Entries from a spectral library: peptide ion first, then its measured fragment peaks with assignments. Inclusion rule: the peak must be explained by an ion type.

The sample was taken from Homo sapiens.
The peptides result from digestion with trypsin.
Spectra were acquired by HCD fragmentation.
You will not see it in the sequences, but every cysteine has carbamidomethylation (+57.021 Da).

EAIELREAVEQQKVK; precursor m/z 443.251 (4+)
759.44 → 44.4 [y6]
728.91 → 37.2 [y12 2+]
720.40 → 13.5 [y12-NH3 2+]
712.39 → 14.0 [b6]
664.38 → 20.9 [y11 2+]
630.40 → 28.2 [y5]
613.36 → 20.7 [y5-NH3]
528.28 → 16.7 [internal-ELRE]
523.97 → 17.7 [y13 3+]
502.34 → 29.9 [y4]
486.28 → 84.0 [y12 3+]
485.31 → 15.1 [y4-NH3]
470.27 → 16.0 [internal-LREA]
374.28 → 19.9 [y3]
371.22 → 22.4 [y6-H2O 2+]
314.17 → 19.4 [b3]
296.16 → 17.7 [b3-H2O]
246.18 → 20.0 [y2]
201.09 → 15.5 [b2]
183.08 → 25.6 [b2-H2O]
173.09 → 21.0 [a2]
147.11 → 81.4 [y1]
130.09 → 50.0 [y1-NH3]
129.10 → 100.0 [y1-H2O]
102.06 → 68.6 [a1]
101.07 → 23.1 [Imm-Q]
How sure: confident

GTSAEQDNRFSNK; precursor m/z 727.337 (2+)
1307.56 → 21.7 [b12]
1295.60 → 17.1 [y11]
1208.57 → 18.3 [y10]
1193.52 → 22.6 [b11]
1137.53 → 49.4 [y9]
1120.51 → 16.8 [y9-NH3]
1119.52 → 9.1 [y9-H2O]
1106.49 → 15.4 [b10]
1078.49 → 7.6 [a10]
1008.49 → 67.3 [y8]
991.46 → 27.2 [y8-NH3]
990.48 → 8.0 [y8-H2O]
959.42 → 18.7 [b9]
880.43 → 49.2 [y7]
863.41 → 16.1 [y7-NH3]
765.40 → 69.7 [y6]
748.38 → 12.1 [y6-NH3]
718.83 → 86.6 [parent-NH3 2+]
718.33 → 67.0 [parent-H2O 2+]
698.83 → 15.5 [y12 2+]
689.27 → 11.1 [b7]
651.36 → 12.4 [y5]
648.30 → 100.0 [y11 2+]
639.79 → 16.7 [y11-NH3 2+]
639.30 → 15.2 [y11-H2O 2+]
604.79 → 47.6 [y10 2+]
569.27 → 28.1 [y9 2+]
560.26 → 10.2 [y9-H2O 2+]
504.75 → 17.2 [y8 2+]
495.26 → 24.6 [y4]
446.19 → 22.0 [b5]
428.18 → 30.1 [b5-H2O]
348.19 → 40.4 [y3]
317.15 → 22.2 [b4]
299.13 → 59.2 [b4-H2O]
289.15 → 12.8 [a4]
288.12 → 17.2 [internal-SAE]
270.11 → 10.3 [internal-SAE-H2O]
261.16 → 53.4 [y2]
258.11 → 8.3 [internal-EQ]
246.11 → 18.7 [b3]
244.13 → 18.9 [y2-NH3]
228.10 → 84.0 [b3-H2O]
201.09 → 12.0 [internal-AE]
183.08 → 8.7 [internal-AE-H2O]
159.08 → 53.2 [b2]
147.11 → 51.1 [y1]
141.07 → 15.1 [b2-H2O]
131.08 → 37.7 [a2]
130.09 → 27.8 [y1-NH3]
129.10 → 83.0 [y1-H2O]
How sure: confident